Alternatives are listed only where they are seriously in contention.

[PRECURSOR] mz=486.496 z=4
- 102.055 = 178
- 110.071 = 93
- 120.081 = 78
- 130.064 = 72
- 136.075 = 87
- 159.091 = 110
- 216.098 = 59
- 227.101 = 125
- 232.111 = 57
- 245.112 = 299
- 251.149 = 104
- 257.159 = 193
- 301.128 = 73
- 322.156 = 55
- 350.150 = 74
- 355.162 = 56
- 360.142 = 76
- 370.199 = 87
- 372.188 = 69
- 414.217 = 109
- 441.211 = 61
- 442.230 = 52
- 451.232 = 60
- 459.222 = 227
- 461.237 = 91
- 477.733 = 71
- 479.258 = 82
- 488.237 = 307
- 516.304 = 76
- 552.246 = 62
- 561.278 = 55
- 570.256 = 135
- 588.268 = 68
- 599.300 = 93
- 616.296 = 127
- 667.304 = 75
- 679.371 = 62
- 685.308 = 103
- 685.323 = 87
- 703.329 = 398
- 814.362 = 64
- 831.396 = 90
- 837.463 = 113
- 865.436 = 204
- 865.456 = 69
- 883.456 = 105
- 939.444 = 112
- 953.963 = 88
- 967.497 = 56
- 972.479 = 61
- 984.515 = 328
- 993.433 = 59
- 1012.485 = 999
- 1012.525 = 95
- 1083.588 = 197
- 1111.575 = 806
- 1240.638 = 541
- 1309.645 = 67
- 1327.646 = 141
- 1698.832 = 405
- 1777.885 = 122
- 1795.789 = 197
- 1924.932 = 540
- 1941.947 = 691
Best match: KHLHYWFVESQKDPE
Confidence: 0.99
PTMs: none
Elemental formula: C91H127N23O25
Explained intensity: 58%
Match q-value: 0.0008
From protein: Lysosomal protective protein (CTSA, P10619)
Protein positions: 60-74
Protein's organism: Homo sapiens
Residues the ladder does not order: K1-H4
Fragment assignments: imm(E) = 102.06 | imm(H) = 110.07 | imm(F) = 120.08 | imm(Y) = 136.08 | imm(W) = 159.09 | int. SQ = 216.10 | y2-H2O = 227.10 | y2 = 245.11 | int. HL = 251.15 | int. QK = 257.16 | int. HY = 301.13 | int. YW-CO = 322.16 | int. YW = 350.15 | y3 = 360.14 | int. QKD = 372.19 | b9³⁺ = 414.22 | int. SQKD = 459.22 | y4 = 488.24 | b4 = 516.30 | b14³⁺ = 599.30 | y5 = 616.30 | b5 = 679.37 | y6-H2O = 685.31 | y6 = 703.33 | y7-H2O = 814.36 | a6 = 837.46 | b6 = 865.46 | a7 = 984.52 | b7 = 1012.53 | a8 = 1083.59 | b8 = 1111.58 | b9 = 1240.64 | b10-H2O = 1309.65 | b10 = 1327.65 | b13 = 1698.83 | b14-H2O = 1777.89

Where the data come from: The sample analysed here came from Homo sapiens. Recorded for this sample: run type: fraction series; strain: IHW09061; material: HLA-homozygous B lymphoblastoid cells; medium: RPMI with 15% fetal bovine serum and sodium pyruvate; extract: HLA-DQ-bound peptides (SPVL3 antibody affinity eluate); fraction: RP-HPLC fraction 21. The workflow contained no protease digestion step. Acquisition instrument: TripleTOF 5600.